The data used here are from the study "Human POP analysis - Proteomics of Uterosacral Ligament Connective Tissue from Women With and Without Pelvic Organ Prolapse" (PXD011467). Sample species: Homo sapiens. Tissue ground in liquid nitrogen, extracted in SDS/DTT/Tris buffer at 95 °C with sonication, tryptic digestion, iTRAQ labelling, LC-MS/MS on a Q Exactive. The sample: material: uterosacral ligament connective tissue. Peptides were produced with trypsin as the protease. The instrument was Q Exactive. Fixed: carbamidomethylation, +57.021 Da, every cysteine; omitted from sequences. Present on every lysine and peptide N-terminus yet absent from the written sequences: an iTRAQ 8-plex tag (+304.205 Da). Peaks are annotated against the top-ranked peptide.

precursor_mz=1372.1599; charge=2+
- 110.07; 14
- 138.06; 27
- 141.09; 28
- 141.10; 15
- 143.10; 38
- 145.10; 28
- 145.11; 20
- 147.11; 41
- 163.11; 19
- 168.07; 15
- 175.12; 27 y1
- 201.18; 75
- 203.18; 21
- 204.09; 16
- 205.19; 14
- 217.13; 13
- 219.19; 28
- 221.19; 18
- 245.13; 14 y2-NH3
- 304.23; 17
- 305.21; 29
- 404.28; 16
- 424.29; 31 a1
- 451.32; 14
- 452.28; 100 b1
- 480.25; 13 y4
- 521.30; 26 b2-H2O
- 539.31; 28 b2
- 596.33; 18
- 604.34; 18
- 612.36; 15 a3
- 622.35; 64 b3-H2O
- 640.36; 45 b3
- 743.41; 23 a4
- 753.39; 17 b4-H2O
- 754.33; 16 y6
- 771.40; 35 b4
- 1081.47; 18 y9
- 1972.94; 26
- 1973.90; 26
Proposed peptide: FSTMPFLFCNINNVCNFASR (90%)
Mods: only the fixed ones | Chemical formula: C115[13C]7H183N32[15N]O33S3 | Calculated monoisotopic mass: 2742.3023 Da | Precursor error: +1.1 ppm | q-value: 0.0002 | Protein: Collagen alpha-1(IV) chain (COL4A1, P02462) | Position in protein: 1497-1516 | Species: Homo sapiens | Observed mass: 2742.305 Da | Order taken from the database: P5-I11, N12-V14, C15-N16, F17-S19